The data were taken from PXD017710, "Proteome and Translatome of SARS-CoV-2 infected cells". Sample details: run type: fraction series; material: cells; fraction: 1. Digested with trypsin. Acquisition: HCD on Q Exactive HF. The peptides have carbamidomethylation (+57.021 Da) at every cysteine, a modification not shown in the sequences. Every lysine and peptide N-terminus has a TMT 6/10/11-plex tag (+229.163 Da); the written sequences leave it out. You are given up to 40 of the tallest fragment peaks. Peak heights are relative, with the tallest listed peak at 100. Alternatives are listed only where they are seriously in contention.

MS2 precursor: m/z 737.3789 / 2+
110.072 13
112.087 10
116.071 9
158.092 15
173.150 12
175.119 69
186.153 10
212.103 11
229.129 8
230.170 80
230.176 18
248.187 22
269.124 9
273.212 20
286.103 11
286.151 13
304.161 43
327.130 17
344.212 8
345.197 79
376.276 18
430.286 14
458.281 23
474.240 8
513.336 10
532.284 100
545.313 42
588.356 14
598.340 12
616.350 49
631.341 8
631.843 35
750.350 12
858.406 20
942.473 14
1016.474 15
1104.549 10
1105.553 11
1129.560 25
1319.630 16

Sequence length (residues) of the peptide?
Residue count: 12.

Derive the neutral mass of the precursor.
Computed: 1472.743 Da. Method: (m/z − 1.00728) × 2.

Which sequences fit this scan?
DISAPNDGTAQR
Conf.: 0.99
Not ruled out: none

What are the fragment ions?
imm(R-NH3) = 112.087, y1-NH3 = 158.092, y1 = 175.119, int PN = 212.103, cleaved tag = 230.170, y2-NH3 = 286.151, int PND = 327.130, b1 = 345.197, a2 = 430.286, b2 = 458.281, y5 = 532.284, b3 = 545.313, a4 = 588.356, b4-H2O = 598.340, b4 = 616.350, y8 = 858.406, b7 = 942.473, y10 = 1016.474, y11 = 1129.560

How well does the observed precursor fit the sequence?
The theoretical m/z is 737.3784, which gives an error of +0.7 ppm.

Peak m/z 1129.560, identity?
The signal at m/z 1129.560 is annotated y11: the last 11 residues (ISAPNDGTAQR), charge 1+.

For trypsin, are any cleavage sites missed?
There are none.

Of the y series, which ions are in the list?
y1, y5, y8, y10 and y11.